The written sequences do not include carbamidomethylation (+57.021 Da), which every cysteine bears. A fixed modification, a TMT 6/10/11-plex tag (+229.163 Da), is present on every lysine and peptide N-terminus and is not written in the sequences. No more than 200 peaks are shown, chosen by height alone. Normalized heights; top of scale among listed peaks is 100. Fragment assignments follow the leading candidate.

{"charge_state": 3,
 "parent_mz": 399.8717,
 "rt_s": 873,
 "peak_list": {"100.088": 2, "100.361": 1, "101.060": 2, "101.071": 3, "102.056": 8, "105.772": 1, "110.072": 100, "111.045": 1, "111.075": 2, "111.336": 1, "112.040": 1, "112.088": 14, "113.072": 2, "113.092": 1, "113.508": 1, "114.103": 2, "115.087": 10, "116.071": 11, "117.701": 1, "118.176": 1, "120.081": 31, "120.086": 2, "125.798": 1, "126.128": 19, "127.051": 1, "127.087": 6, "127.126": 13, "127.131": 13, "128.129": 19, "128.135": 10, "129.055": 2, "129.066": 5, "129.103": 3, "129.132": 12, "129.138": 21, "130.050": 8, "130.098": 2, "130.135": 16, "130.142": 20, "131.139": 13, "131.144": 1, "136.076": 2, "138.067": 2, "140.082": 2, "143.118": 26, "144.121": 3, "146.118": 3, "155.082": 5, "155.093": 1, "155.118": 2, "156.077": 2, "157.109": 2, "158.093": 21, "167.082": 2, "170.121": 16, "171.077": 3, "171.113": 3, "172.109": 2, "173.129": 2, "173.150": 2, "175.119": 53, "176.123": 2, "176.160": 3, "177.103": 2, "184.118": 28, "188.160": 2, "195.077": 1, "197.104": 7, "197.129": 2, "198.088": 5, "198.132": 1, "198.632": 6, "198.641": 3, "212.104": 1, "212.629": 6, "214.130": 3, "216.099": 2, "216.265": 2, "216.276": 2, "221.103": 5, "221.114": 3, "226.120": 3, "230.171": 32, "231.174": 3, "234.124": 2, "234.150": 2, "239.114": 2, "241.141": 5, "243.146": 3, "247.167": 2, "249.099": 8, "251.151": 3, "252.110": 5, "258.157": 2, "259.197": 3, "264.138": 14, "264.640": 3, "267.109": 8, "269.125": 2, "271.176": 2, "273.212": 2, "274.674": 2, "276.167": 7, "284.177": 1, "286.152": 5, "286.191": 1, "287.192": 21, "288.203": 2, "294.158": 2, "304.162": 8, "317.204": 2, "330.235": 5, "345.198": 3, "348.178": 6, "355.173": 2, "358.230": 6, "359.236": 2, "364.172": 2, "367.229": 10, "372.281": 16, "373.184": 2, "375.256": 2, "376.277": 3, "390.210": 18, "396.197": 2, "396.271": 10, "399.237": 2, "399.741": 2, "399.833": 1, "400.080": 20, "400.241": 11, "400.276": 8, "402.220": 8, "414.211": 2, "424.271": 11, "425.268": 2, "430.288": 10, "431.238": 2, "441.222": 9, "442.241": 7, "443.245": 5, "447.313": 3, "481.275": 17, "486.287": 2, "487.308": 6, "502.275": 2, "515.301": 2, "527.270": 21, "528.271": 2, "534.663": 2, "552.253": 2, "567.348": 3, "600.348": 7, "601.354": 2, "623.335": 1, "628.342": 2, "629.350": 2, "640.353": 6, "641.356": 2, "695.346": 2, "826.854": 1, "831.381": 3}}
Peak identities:
175.119: y1 +R
304.162: y2 +E
441.222: y3 +H
221.114: y3++
831.381: y7
367.229: b1 +H
184.118: b1++
212.629: b2++ +G
481.275: b3 +G
241.141: b3++
628.342: b4 +F
157.109: y1-H2O
158.093: y1-NH3
286.152: y2-H2O
552.253: y4-H2O
600.348: a4
102.056: imm E
110.072: imm H
112.088: imm R-NH3
120.081: imm F
230.171: tag ion
126.128: reporter ion
127.126: reporter ion
127.131: reporter ion
128.129: reporter ion
128.135: reporter ion
129.132: reporter ion
129.138: reporter ion
130.135: reporter ion
130.142: reporter ion
131.139: reporter ion
131.144: reporter ion
111.075: imm H iso1
113.092: imm R-NH3 iso1
176.123: y1 iso1
231.174: tag ion iso1
601.354: a4 iso1
Likeliest peptide: HGGFEHER
Probability correct: 0.99
Could also be: none close
Molecular formula: C49[13C]4H77N16[15N]O15; Calculated monoisotopic mass: 1196.5890 Da; Cleavages seen: 7 of 7; Source protein: Gasdermin-E (Gsdme, Q9Z2D3)

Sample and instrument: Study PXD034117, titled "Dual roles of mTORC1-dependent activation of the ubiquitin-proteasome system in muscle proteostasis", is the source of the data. Sample: Mus musculus. Sample details: material: skeletal muscle. Cleavage enzyme: trypsin. MS/MS acquired on Q Exactive HF.